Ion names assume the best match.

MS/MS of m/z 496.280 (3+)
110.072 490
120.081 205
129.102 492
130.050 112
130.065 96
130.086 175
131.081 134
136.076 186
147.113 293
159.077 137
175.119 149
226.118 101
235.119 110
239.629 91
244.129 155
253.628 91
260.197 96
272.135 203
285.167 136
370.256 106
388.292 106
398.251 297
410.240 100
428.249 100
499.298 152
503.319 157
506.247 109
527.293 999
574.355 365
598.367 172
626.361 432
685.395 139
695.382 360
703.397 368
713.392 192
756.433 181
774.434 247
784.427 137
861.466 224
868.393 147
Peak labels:
147.113: y1+
260.197: y2+
388.292: y3+
503.319: y4+
574.355: y5+
703.397: y6+
774.434: y7+
861.466: y8+
285.167: b2+
398.251: b3+
527.293: b4+
626.361: b5+
713.392: b6+
784.427: b7+
129.102: y1-H2O+
130.086: y1-NH3+
695.382: b6-H2O+
370.256: a3+
499.298: a4+
598.367: a5+
685.395: a6+
756.433: a7+
131.081: int SA-CO
159.077: int SA
244.129: int DK
428.249: int ADKL
Peptide call: RQLEVSAEADKLK [high]
Mods: none | Elemental formula: C63H111N19O22 | Calculated monoisotopic mass: 1485.8151 Da | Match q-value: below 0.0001 | Neutral mass: 1485.818 Da | Residues the ladder does not order: R1-Q2

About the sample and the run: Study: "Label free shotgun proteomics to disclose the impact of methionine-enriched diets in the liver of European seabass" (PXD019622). The specimen is from Dicentrarchus labrax. Peptides were produced with trypsin as the protease. Recorded on Q Exactive.